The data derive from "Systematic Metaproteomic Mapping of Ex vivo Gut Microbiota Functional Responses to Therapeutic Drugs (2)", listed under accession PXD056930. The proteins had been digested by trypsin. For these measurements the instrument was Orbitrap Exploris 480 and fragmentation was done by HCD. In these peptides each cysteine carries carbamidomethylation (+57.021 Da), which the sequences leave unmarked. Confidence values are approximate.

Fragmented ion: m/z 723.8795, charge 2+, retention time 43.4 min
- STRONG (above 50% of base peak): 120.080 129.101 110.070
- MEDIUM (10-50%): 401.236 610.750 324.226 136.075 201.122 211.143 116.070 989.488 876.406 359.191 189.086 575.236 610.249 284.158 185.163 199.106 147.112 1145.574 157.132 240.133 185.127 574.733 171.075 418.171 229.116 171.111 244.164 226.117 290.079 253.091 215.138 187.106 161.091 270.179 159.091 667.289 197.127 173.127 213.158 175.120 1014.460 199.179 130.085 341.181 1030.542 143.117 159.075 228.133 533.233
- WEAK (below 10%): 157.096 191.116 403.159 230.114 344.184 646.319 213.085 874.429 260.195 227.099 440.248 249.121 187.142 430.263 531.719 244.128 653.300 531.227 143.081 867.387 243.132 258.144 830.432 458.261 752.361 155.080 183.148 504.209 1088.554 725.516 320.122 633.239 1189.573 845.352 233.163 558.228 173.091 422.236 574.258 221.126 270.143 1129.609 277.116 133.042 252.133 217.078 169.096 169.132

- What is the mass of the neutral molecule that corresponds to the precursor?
  That works out to 1445.744 Da: (m/z − 1.00728) × 2.

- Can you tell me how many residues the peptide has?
  It contains 13 residues.

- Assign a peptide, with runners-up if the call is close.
  STLGVLTELCEKP - high, 99%

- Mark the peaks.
  - 116.07: y1 +P
- 244.16: y2 +K
- 533.23: y4 +CE
- 646.32: y5 +L
- 876.41: y7 +TE
- 989.49: y8 +L
- 1088.55: y9 +V
- 1145.57: y10 +G
- 189.09: b2 +ST
- 359.19: b4 +LG
- 458.26: b5 +V
- 171.08: b2-H2O
- 284.16: b3-H2O
- 341.18: b4-H2O
- 440.25: b5-H2O
- 161.09: a2
- 430.26: a5
- 133.04: Imm-C(cam)

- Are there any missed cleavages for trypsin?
  There are none.

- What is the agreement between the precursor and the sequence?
  Theoretical m/z 723.8791; mass error +0.6 ppm.

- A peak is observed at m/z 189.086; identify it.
  m/z 189.086 is labelled b2, which refers to the first 2 residues (ST), charge 1+.

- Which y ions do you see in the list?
  y1, y2, y4, y5, y7, y8, y9 and y10.